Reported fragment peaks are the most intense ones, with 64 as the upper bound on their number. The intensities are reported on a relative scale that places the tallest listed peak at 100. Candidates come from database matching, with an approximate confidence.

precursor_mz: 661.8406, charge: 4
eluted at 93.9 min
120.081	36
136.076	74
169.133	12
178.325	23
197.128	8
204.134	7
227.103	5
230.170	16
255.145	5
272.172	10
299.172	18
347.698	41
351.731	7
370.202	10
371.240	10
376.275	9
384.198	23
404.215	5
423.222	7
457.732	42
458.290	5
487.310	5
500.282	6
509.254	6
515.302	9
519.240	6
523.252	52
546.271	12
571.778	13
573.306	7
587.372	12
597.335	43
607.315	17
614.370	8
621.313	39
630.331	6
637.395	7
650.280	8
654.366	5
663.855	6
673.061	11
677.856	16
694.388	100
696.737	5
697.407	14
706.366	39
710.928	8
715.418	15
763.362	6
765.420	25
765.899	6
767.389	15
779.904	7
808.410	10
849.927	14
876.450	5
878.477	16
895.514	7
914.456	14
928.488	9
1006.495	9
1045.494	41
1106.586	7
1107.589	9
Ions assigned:
  120.081 imm(F)
  136.076 imm(Y)
  169.133 int PV-CO
  197.128 int PV
  227.103 int PE
  230.170 intact tag
  255.145 y2-NH3
  272.172 y2
  299.172 y5^2+
  347.698 y6^2+
  371.240 y3
  384.198 b5^2+
  423.222 int PPEV
  457.732 b6^2+
  500.282 y4
  523.252 b7^2+
  571.778 b8^2+
  573.306 b3
  597.335 y5
  621.313 b9^2+
  630.331 b4
  677.856 b10^2+
  694.388 y6
  706.366 b11^2+
  765.420 y7
  767.389 b5
  779.904 b12^2+
  808.410 b13^2+
  849.927 b14-H2O^2+
  914.456 b6
  928.488 y8
  1045.494 b7
Possible identities: {"(tmt)-LN(deam)DGHFMPVLGFGTYAPPEVPR": "98%"}
Formula: C120[13C]4H183N28[15N]O33S
Theoretical neutral mass: 2643.3358 Da
Mass error: -1.0 ppm

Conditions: Material from Homo sapiens was analysed. Conditions of this sample: material: cultured cells. Cleaved with trypsin. Acquisition: HCD on Orbitrap Fusion Lumos.